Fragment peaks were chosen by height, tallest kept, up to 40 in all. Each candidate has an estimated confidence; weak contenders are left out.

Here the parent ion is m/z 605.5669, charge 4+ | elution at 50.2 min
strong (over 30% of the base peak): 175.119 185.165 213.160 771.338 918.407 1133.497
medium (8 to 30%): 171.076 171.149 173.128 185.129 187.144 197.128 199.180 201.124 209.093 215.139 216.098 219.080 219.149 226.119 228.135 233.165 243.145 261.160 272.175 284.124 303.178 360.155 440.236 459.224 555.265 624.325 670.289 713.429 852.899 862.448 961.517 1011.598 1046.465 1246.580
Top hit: VLIFNKPFDVLSQFTDDQHR [99%]
Modified residues: none
Calculated monoisotopic mass: 2418.2332 Da
Matched intensity: 68%
Bond coverage: 11 of 19
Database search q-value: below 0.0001
Protein match: Pseudouridine synthase (rluE, B6EIL9)
Protein positions: 31-50
Species: Aliivibrio salmonicida
Residues whose order the peaks leave open: V1-L2, I3-K6, P7-V10, Q18-H19
What each peak is: 185.165: a2, 213.160: b2, 771.338: y6, 918.407: y7, 1133.497: y9, 175.119: y1, 360.155: int. PFD, 440.236: y3, 233.165: int. IF-CO, 670.289: y5, 555.265: y4, 459.224: int. PFDV, 243.145: int. NK, 261.160: int. IF, 216.098: int. SQ, 852.899: y14^2, 201.124: int. LS, 1246.580: y10, 1046.465: y8, 173.128: int. LS-CO

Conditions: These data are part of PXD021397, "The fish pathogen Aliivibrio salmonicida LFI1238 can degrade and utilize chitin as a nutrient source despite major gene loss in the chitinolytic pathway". The sample comes from Aliivibrio salmonicida LFI1238. Sample conditions: strain: LFI1238; medium: minimal medium with 1% beta-chitin as sole carbon source; time: mid-exponential phase. The proteins had been digested by trypsin. Data were collected with HCD fragmentation on Q Exactive.